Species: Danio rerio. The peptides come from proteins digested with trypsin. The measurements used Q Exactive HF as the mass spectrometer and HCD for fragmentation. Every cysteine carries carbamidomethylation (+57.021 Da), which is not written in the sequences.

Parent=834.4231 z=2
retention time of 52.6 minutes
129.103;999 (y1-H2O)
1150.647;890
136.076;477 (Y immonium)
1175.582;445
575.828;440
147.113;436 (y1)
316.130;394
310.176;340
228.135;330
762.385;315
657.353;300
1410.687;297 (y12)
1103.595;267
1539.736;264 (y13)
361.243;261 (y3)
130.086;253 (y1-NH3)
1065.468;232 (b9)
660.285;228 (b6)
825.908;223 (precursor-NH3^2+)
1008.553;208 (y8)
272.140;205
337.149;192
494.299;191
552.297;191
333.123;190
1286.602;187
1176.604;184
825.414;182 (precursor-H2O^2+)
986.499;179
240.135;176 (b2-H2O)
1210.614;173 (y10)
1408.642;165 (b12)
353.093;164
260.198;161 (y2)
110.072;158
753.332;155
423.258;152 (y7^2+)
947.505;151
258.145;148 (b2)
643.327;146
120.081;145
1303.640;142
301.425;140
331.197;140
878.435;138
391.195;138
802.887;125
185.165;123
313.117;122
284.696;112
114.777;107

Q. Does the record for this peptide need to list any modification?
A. None.

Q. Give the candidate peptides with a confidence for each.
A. KEEASDYLELETIK
Estimated probability: 99%